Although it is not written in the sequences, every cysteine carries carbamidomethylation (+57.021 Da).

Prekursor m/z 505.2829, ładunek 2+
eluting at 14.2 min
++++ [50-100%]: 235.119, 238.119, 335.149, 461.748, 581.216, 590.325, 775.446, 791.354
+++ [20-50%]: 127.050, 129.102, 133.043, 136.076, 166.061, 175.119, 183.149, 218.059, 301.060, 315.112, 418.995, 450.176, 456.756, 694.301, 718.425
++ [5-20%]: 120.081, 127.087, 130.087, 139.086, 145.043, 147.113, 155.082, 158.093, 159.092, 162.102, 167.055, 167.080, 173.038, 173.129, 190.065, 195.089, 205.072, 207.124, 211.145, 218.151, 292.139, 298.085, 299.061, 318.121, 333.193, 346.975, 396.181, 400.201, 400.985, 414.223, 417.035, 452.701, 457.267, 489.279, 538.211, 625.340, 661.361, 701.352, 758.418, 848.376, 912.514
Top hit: PHGPGLIYR 0.98
Modified residues: none
Elemental formula: C47H72N14O11
Precursor mass error: +0.7 ppm
Matched intensity: 25%
Bonds covered: 4 of 8
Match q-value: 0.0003
Taxon: Homo sapiens
Order not fixed by the main ion series: P4-Y8
Explained peaks: 175.119 -> y1, 718.425 -> y6, 775.446 -> y7, 456.756 -> y8++, 235.119 -> b2, 292.139 -> b3, 158.093 -> y1-NH3, 758.418 -> y7-NH3, 207.124 -> a2, 136.076 -> imm. Y

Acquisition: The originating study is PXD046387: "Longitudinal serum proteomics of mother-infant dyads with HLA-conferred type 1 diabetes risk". Sample source (organism): Homo sapiens. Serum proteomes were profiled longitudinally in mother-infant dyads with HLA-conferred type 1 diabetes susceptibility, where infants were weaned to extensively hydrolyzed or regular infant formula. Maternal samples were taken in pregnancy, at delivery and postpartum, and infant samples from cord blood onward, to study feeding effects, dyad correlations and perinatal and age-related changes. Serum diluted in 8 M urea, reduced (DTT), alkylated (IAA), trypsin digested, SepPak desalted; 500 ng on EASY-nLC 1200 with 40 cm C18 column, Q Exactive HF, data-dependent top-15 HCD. Recorded for this sample: material: serum; clinical group: HLA-conferred type 1 diabetes risk; time: time of delivery. The protease here was trypsin. Spectra were recorded on Q Exactive HF using HCD fragmentation.